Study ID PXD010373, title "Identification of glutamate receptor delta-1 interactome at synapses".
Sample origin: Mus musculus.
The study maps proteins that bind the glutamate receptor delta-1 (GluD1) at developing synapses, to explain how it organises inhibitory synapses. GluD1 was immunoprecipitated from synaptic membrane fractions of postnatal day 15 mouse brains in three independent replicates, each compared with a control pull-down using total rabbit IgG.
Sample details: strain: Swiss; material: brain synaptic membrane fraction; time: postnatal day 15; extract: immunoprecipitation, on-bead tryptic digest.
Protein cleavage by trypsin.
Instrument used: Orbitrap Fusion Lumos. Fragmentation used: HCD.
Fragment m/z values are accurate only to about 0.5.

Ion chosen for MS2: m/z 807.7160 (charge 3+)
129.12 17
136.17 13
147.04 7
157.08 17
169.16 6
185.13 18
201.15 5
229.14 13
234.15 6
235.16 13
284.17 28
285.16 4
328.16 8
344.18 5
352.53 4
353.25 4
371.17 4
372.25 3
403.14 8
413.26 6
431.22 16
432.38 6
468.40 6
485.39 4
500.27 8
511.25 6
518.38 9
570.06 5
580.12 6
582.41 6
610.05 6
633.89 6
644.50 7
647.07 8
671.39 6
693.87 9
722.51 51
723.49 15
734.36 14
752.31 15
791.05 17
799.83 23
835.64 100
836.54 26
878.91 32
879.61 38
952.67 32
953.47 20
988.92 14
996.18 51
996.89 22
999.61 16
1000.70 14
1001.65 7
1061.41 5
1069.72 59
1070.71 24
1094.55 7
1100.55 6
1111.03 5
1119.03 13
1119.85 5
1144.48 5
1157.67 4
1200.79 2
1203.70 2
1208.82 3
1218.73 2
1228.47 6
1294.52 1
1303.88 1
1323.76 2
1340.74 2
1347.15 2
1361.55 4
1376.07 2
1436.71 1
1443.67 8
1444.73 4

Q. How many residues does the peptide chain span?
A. The peptide has 25 residues.

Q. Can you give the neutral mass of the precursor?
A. Taking the proton mass 1.00728 off the m/z and then multiplying by 3 gives 2420.126 Da.

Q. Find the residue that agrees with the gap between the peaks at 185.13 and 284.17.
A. The match is valine (V): gap 99.04, residue mass 99.07.

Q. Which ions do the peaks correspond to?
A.
- y18++, 835.64
- y22++, 1069.72
- y16++, 722.51
- y21++, 996.18
- y20++, 952.67
- y19++, 878.91
- b3, 284.17
- b2, 185.13
- y1-H2O, 129.12
- a2, 157.08
- b4, 431.22
- b7, 752.31
- b7-H2O, 734.36
- y23++, 1119.03
- b5, 518.38
- b5-H2O, 500.27
- y16, 1443.67
- b23++, 1094.55
- y1, 147.04
- b4-H2O, 413.26
- y13++, 610.05
- y2, 234.15
- y12-NH3, 1144.48
- y16 13C, 1444.73
- y13, 1218.73
- b12, 1203.70

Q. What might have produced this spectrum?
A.
1. SPVFSFSPEPGAGDEARGGGSPTSK | 0.99